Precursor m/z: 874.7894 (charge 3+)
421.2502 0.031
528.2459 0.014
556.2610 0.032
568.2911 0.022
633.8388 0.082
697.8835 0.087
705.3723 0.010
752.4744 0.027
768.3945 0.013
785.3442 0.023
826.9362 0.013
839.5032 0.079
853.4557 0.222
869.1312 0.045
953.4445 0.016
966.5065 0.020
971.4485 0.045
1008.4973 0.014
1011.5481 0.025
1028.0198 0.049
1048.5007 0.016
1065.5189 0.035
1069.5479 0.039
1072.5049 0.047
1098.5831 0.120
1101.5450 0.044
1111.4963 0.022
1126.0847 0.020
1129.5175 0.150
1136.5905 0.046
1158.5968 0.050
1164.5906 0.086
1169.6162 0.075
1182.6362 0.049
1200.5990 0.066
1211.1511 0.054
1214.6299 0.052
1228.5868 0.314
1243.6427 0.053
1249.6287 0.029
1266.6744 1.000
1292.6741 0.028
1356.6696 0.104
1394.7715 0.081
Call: HGLIM(ox)GC(cam)SVTGVKPASGDSPLQLGPK (0.99)
PTMs: oxidation on M5 and carbamidomethylation on C7
Precursor error: +6.0 ppm
Bonds covered: 14 of 25
Order taken from the database: H1-G2, G6-C7, S8-V9, G17-D18, P20-K26
Assignments: 421.25 is b4 | 556.26 is b11-H2O(2+) | 568.29 is b5 | 633.84 is y13(2+) | 697.88 is y14(2+) | 752.47 is y7 | 785.34 is b7 | 839.50 is y8 | 853.46 is precursor-CH4SO(3+) | 953.44 is b9-H2O | 971.45 is b9 | 1008.50 is b10-CH4SO | 1011.55 is y10 | 1028.02 is y21(2+) | 1065.52 is b11-CH4SO | 1069.55 is y22-CH4SO(2+) | 1072.50 is b10 | 1098.58 is y11 | 1101.55 is y22(2+) | 1111.50 is b11-H2O | 1129.52 is b11 | 1164.59 is b12-CH4SO | 1169.62 is y12 | 1182.64 is y24-CH4SO(2+) | 1214.63 is y24(2+) | 1228.59 is b12 | 1249.63 is y13-NH3 | 1266.67 is y13 | 1292.67 is b13-CH4SO | 1356.67 is b13 | 1394.77 is y14

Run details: This one is from Arabidopsis thaliana. Conditions of this sample: strain: Col-0; time: 2.5 weeks growth; medium: soil, 16 hour photoperiod. The digesting enzyme was trypsin. The instrument in this experiment was Q Exactive.